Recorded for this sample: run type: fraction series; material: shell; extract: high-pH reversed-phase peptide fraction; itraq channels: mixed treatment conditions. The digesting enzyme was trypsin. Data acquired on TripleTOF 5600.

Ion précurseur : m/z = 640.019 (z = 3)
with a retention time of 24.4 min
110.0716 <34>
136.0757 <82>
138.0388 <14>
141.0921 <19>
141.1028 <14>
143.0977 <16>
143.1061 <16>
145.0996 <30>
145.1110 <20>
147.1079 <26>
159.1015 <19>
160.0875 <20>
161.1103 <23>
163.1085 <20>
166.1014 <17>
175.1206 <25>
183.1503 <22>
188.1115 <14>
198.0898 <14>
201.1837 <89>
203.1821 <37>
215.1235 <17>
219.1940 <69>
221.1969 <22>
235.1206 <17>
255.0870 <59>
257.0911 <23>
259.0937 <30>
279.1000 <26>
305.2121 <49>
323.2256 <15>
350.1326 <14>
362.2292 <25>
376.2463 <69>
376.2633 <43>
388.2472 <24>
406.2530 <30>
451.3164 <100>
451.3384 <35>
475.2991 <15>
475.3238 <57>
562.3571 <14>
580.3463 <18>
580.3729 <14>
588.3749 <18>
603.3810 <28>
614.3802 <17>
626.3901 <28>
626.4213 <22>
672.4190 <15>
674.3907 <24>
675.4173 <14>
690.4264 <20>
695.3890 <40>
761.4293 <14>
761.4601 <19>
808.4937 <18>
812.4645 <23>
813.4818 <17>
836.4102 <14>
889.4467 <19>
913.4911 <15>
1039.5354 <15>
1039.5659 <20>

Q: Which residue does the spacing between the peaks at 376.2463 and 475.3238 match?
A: The gap equals 99.0775 and corresponds to valine (V), which has a residue mass of 99.0684.

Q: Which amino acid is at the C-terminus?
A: Lysine (K)

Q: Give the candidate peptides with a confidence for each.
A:
- (itraq8)-AVQSAYDALDEK(itraq8) (confidence 99%)

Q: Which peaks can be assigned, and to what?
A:
imm Y	136.0757
cleaved tag	305.2121
int(AYD)	350.1326
b1	376.2463
y1	451.3164
b2	475.3238
y2-H2O	562.3571
b3	603.3810
y3	695.3890
b5	761.4601
b7	1039.5354

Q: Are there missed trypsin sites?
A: No missed sites.